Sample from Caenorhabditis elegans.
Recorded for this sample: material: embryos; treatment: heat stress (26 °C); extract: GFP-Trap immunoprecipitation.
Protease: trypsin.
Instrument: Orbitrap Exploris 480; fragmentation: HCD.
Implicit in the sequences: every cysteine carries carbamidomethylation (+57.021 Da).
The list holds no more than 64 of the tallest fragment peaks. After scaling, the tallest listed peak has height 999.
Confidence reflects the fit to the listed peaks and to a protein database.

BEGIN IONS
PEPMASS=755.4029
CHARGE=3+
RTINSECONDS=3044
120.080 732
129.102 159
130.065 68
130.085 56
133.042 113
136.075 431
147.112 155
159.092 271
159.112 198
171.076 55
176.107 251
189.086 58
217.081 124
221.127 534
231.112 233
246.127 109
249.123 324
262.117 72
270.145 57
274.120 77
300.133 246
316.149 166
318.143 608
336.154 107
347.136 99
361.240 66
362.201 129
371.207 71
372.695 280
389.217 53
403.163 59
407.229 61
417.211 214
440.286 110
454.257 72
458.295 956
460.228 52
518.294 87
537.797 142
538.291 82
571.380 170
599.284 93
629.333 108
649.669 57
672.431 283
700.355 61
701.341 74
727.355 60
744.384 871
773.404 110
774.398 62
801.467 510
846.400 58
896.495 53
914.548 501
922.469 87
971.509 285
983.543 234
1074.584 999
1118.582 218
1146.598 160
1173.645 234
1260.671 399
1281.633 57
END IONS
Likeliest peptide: TDVLTKDPLYFGGLPEGVTNK
Certainty: 90%
Intensity explained: 34%
Cleavages seen: 10 of 20
Marked peaks: imm(F) at 120.080, y1-H2O at 129.102, y1-NH3 at 130.085, imm(Y) at 136.075, y1 at 147.112, a2 at 189.086, b2 at 217.081, internal-FGG at 262.117, b3 at 316.149, y3 at 362.201, y7 2+ at 372.695, y5 at 518.294, y6-H2O at 629.333, y7-NH3 at 727.355, y7 at 744.384, b7 at 773.404, y10 at 971.509, b9 at 983.543, y11 at 1118.582, b10 at 1146.598, y12 at 1281.633